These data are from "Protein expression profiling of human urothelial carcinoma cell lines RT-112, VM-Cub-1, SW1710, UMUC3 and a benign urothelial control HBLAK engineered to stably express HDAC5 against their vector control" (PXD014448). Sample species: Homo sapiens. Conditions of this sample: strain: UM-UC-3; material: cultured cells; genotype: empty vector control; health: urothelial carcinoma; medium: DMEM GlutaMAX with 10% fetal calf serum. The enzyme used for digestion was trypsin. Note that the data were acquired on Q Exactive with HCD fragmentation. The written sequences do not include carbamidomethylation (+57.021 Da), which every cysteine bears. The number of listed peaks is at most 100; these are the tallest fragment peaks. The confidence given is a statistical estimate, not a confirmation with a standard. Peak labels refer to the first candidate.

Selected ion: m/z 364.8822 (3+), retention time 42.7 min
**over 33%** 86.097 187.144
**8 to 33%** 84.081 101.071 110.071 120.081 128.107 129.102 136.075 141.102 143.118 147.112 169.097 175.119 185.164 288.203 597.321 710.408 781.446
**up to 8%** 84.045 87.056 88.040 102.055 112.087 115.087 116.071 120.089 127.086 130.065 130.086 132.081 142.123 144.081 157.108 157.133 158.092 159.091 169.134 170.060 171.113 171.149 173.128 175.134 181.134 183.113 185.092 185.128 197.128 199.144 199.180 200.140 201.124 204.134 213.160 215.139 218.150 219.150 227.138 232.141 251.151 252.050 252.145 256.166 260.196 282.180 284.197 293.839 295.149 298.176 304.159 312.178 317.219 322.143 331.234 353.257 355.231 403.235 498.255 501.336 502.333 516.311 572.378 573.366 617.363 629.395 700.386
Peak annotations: 175.119 = y_1; 312.178 = y_2; 498.255 = y_3; 597.321 = y_4; 710.408 = y_5; 215.139 = b_2; 157.108 = y_1-H2O; 158.092 = y_1-NH3; 295.149 = y_2-NH3; 197.128 = b_2-H2O; 187.144 = a_2; 284.197 = a_3; 141.102 = internal PA-CO; 157.133 = internal AL-CO; 169.097 = internal PA; 185.128 = internal AL; 185.164 = internal LV-CO; 213.160 = internal LV; 282.180 = internal LPA; 86.097 = L/I immonium; 110.071 = H immonium; 112.087 = R-NH3 immonium; 159.091 = W immonium
Putative peptide: TLPALVWHR (confident)
Mods: none
Mass error: +0.7 ppm
Backbone bonds with an ion: 6 of 8
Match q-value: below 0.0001
Measured neutral mass: 1091.625 Da